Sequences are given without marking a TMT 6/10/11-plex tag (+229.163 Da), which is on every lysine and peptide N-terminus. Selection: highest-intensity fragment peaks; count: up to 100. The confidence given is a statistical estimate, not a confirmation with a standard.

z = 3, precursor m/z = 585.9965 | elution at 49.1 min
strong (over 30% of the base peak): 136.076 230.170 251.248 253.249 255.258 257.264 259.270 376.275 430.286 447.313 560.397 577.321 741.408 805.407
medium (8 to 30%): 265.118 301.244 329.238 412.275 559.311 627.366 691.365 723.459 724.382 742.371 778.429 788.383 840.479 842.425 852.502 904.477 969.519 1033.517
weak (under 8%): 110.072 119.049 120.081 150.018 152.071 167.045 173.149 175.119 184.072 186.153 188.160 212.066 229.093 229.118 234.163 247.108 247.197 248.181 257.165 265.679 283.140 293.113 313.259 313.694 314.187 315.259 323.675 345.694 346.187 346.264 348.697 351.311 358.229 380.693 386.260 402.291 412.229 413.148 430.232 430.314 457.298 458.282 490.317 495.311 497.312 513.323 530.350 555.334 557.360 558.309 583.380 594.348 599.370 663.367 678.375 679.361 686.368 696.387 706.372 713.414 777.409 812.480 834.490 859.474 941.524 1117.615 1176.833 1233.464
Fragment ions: 136.076 is immonium Y, 229.093 is internal NN, 229.118 is internal VE, 230.170 is cleaved tag, 265.118 is internal EY-CO, 293.113 is internal EY, 301.244 is a(1), 329.238 is b(1), 376.275 is y(1), 402.291 is a(2), 412.275 is b(2)-H2O, 430.286 is b(2), 447.313 is y(2), 513.323 is b(3)-CH4SO, 559.311 is b(3)-H2O, 560.397 is y(3), 577.321 is b(3), 627.366 is b(4)-CH4SO, 663.367 is a(4), 691.365 is b(4), 723.459 is y(4), 741.408 is b(5)-CH4SO, 777.409 is a(5), 788.383 is b(5)-NH3, 805.407 is b(5), 834.490 is y(5)-H2O, 840.479 is b(6)-CH4SO, 852.502 is y(5), 904.477 is b(6), 969.519 is b(7)-CH4SO, 1033.517 is b(7)
Call: VTM(+15.99)NNVEYLAK
Certainty: high, 99%
Other candidates: n/a
Chemical formula: C72[13C]8H132N16[15N]2O23S
Theoretical neutral mass: 1754.9643 Da
Mass error: +1.9 ppm
Source protein: Water stress and hypersensitive response domain-containing protein (KIW84_045346, A0A9D5AWM0)
Protein positions: 34-44
Taxon: Pisum sativum
Neutral mass: 1754.968 Da

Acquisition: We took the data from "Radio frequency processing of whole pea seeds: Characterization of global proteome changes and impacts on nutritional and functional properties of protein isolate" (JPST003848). The sample under study is from Lathyrus oleraceus subsp. oleraceus. Digest: trypsin. Data acquired on Q Exactive.